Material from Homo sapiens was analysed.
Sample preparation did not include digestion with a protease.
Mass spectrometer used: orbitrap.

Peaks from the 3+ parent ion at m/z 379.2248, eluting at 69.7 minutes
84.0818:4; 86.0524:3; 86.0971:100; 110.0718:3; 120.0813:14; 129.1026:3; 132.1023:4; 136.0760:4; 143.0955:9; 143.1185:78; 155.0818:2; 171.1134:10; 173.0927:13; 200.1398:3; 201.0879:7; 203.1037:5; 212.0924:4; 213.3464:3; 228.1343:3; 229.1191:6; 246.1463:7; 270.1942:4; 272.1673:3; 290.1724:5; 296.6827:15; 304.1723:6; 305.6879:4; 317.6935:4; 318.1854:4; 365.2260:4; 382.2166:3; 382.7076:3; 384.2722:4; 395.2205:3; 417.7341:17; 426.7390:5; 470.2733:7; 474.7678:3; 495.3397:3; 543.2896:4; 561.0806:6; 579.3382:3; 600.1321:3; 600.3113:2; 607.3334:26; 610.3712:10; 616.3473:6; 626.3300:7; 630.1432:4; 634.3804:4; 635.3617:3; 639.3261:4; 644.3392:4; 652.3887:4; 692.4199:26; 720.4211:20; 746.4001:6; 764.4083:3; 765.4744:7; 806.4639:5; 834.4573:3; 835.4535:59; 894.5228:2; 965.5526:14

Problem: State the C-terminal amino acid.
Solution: It is leucine or isoleucine (L/I).

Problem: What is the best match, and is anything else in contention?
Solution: GLAELRHLNL 0.99

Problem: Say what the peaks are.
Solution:
132.1023,y1
246.1463,y2
652.3887,y5
765.4744,y6
894.5228,y7
965.5526,y8
171.1134,b2
228.1343,y2-18
229.1191,y2-17
635.3617,y5-17
318.1854,y5-17(2+)
474.7678,y8-17(2+)
143.1185,a2
470.2733,internal AELR
86.0971,immonium L/I
110.0718,immonium H

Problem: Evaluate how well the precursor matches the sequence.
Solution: Taking 379.2243 as the calculated m/z, the error equals +1.4 ppm.

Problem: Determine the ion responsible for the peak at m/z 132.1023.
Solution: That's y1 at m/z 132.1023, in other words the last residue (L), charge 1+.

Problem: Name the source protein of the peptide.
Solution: Transforming growth factor beta activator LRRC33 (NRROS, Q86YC3), residues 203 to 212.

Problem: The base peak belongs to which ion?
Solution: mz=86.0971; ion=immonium L/I; description=the immonium ion of leucine or isoleucine